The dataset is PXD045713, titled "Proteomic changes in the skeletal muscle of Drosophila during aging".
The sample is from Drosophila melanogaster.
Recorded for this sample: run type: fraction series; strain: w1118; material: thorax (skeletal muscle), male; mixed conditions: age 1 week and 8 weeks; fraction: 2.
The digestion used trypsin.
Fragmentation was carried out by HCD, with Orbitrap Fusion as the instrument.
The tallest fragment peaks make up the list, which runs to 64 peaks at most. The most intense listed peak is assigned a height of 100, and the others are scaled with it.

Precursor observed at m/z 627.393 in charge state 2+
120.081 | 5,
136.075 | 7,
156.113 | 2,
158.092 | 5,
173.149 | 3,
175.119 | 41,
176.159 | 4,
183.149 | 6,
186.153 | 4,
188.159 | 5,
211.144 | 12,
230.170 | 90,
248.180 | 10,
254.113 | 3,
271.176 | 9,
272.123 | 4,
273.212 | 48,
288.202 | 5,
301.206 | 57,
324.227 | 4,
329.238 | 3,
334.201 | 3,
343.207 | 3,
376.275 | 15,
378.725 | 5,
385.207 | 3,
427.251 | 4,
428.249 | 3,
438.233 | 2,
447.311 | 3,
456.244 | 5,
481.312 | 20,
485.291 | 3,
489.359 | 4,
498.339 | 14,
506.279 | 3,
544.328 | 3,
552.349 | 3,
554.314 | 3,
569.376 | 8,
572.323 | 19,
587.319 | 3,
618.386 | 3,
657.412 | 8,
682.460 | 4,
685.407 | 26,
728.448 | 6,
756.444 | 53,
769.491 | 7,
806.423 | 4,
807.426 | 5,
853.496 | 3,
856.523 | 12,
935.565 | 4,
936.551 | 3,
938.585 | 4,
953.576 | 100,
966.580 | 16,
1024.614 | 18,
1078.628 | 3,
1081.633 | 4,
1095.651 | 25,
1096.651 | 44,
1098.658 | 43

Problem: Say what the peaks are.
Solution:
* 175.12 = y_1
* 288.20 = y_2
* 498.34 = y_4
* 569.38 = y_5
* 682.46 = y_6
* 769.49 = y_7
* 856.52 = y_8
* 953.58 = y_9
* 301.21 = b_1
* 485.29 = b_3
* 572.32 = b_4
* 685.41 = b_5
* 756.44 = b_6
* 853.50 = b_7
* 966.58 = b_8
* 158.09 = y_1-NH3
* 271.18 = y_2-NH3
* 481.31 = y_4-NH3
* 552.35 = y_5-NH3
* 935.57 = y_9-H2O
* 936.55 = y_9-NH3
* 554.31 = b_4-H2O
* 273.21 = a_1
* 544.33 = a_4
* 657.41 = a_5
* 728.45 = a_6
* 938.59 = a_8
* 618.39 = precursor-H2O++
* 183.15 = internal PL-CO
* 211.14 = internal PL
* 254.11 = internal PSS-H2O
* 272.12 = internal PSS
* 324.23 = internal PLI
* 385.21 = internal PSSL
* 456.24 = internal PSSLA
* 230.17 = whole tag

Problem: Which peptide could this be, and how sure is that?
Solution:
1) [TMT6plex]-APSSLAPLIR (confidence 0.99)